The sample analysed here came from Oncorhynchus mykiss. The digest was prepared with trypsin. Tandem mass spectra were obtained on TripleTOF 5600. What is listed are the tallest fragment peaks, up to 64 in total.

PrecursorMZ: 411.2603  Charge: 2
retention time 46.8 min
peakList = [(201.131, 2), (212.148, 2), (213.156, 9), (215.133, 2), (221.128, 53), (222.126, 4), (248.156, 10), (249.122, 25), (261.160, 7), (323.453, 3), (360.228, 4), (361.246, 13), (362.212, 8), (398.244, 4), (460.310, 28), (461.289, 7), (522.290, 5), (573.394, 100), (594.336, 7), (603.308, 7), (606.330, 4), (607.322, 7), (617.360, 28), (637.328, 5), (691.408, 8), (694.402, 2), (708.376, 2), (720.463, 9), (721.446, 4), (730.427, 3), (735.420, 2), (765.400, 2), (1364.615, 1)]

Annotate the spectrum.
ion	m/z
y2	248.156
y3	361.246
y4	460.310
y5	573.394
y6	720.463
b2	249.122
b3	362.212
a2	221.128
internal-FI	261.160
internal-FIV	360.228

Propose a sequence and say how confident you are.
{"TFIVITK": "99%"}